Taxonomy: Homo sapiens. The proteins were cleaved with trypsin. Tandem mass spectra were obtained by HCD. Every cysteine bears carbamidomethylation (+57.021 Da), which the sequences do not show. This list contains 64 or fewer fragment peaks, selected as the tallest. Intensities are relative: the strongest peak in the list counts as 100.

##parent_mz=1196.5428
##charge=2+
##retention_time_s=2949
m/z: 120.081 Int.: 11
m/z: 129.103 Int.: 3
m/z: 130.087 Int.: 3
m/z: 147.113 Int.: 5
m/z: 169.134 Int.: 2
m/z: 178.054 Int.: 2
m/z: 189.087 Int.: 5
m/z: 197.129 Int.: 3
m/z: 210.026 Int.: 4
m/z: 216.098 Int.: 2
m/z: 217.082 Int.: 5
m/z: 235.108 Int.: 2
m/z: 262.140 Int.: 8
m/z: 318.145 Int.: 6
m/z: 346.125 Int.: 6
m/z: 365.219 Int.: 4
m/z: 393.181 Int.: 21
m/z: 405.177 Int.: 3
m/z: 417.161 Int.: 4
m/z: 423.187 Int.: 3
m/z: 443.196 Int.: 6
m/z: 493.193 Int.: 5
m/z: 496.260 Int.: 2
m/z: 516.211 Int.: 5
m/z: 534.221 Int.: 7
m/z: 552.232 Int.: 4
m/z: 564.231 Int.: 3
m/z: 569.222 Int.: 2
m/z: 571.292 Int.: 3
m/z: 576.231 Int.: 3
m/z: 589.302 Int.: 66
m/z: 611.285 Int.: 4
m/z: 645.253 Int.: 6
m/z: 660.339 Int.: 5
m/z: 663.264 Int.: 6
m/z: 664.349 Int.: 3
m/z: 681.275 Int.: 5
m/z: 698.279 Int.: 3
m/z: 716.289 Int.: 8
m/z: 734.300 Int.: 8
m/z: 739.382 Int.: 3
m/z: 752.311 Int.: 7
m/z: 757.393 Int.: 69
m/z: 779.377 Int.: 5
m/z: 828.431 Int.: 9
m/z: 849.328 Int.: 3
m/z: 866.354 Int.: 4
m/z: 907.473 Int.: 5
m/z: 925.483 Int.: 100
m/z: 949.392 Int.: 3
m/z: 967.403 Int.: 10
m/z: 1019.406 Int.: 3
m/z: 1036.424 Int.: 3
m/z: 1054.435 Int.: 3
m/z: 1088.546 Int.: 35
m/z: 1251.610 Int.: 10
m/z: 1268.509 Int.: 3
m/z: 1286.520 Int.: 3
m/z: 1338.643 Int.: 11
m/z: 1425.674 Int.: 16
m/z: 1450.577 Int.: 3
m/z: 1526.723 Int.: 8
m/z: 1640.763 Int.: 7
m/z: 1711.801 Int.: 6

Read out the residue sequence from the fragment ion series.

Precursor m/z 1196.5428 at 2+ works out to 2391.071 Da neutral mass.

y ladder from the C-terminus, baseline water + proton = 19.018:
y1 147.113: +128.095 = K
y2 262.140: +115.027 = D
y3 393.181: +131.041 = M
y5 589.302: +196.121 = possibly P + V
y6 660.339: +71.037 = A
y7 757.393: +97.054 = P
y8 828.431: +71.038 = A
y9 925.483: +97.052 = P
y10 1088.546: +163.063 = Y
y11 1251.610: +163.064 = Y
y12 1338.643: +87.033 = S
y13 1425.674: +87.031 = S
y14 1526.723: +101.049 = T
y15 1640.763: +114.040 = N
y16 1711.801: +71.038 = A
End of the y ladder to MH+: 680.28 = unidentified residues

b fragments, read from the N-terminus, starting with one proton (1.007):
b2 189.087: +188.080 = possibly G + M, or S + T
b4 423.187: +234.100 = possibly A + Y, or F + S, or H + P
b5 552.232: +129.045 = E
b6 681.275: +129.043 = E
b7 752.311: +71.036 = A
b8 866.354: +114.043 = N
b9 967.403: +101.049 = T
b10 1054.435: +87.032 = S

From these steps alone: [188.080][234.100]EEANTSSYYPAPA[196.121]MDK.

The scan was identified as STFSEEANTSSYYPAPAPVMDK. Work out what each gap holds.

- ST: calculated 188.080, observed 188.080
- FS: calculated 234.100, observed 234.100
- PV: calculated 196.121, observed 196.121
The whole peptide comes to 2391.058 Da, against 2391.071 measured.

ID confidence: near certain, 99%
Fragment annotation:
925.48 y9
757.39 y7
589.30 y5
1088.55 y10
393.18 y3
1425.67 y13
120.08 immonium F
1338.64 y12
1251.61 y11
967.40 b9
828.43 y8
1526.72 y14
262.14 y2
734.30 b7-H2O
1640.76 y15
752.31 b7
534.22 b5-H2O
346.13 internal SEE
318.15 b3-H2O
663.26 b6-H2O
443.20 internal PVMD
1711.80 y16
681.28 b6
660.34 y6
217.08 internal SE
147.11 y1
907.47 y9-H2O
189.09 b2
493.19 internal FSEE
866.35 b8
552.23 b5
611.29 internal PAPVMD
365.22 internal PAPV
417.16 internal SEEA
423.19 b4
1450.58 b13-NH3
1286.52 b12-H2O
1054.44 b10
949.39 b9-H2O
405.18 b4-H2O
197.13 internal PV
1036.42 b10-H2O
130.09 y1-NH3
739.38 y7-H2O
571.29 y5-H2O
849.33 b8-NH3
129.10 y1-H2O
496.26 internal PAPVM
216.10 internal NT
169.13 internal PV-CO
235.11 internal FS